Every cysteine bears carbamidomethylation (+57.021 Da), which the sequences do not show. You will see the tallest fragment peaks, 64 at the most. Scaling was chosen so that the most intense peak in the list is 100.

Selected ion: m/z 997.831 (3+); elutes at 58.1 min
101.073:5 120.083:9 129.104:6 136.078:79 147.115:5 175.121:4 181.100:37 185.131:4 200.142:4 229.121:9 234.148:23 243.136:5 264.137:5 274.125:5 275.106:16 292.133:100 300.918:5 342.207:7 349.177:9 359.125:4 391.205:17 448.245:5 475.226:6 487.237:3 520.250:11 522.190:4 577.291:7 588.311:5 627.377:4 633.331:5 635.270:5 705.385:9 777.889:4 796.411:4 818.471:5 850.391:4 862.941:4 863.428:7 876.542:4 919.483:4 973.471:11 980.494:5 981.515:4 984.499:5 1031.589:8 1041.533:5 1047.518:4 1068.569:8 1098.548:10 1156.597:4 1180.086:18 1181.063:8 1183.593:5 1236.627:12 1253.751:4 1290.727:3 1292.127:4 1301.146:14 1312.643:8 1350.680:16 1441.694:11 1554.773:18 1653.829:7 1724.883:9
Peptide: YQVELYNDEIAVLEEDSYIKEVDSK
P(correct): 99%
Formula: C133H203N29O49
Bond coverage: 21 of 24
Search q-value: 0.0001
Protein: Bacteriocin transport accessory protein (BTBSAS_310005, A0A2X0S3K6)
Location: 58-82
Observed mass: 2990.471 Da
Stretches of unproven order: Y1-Q2, D8-E9, S17-Y18
Labelled peaks: 147.12: y1; 234.15: y2; 349.18: y3; 448.25: y4; 577.29: y5; 705.39: y6; 818.47: y7; 1068.57: y9; 1183.59: y10; 1312.64: y11; 1441.69: y12; 1554.77: y13; 777.89: y13++; 1653.83: y14; 1724.88: y15; 862.94: y15++; 919.48: y16++; 1041.53: y18++; 1098.55: y19++; 1180.09: y20++; 1236.63: y21++; 1301.15: y22++; 1350.68: y23++; 292.13: b2; 391.21: b3; 520.25: b4; 633.33: b5; 796.41: b6; 129.10: y1-H2O; 1292.13: y22-H2O++; 274.13: b2-H2O; 275.11: b2-NH3; 264.14: a2; 185.13: internal IA; 229.12: internal VE; 243.14: internal EL; 342.21: internal VEL; 359.13: internal NDE; 522.19: internal YNDE; 101.07: Q immonium; 136.08: Y immonium

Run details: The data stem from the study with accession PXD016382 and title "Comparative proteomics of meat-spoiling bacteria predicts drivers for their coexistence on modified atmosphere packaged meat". Recorded for this sample: material: bacterial cells; medium: meat simulation medium; time: exponential growth phase. Proteolysis: trypsin. MS/MS on Q Exactive HF-X, fragmentation by HCD.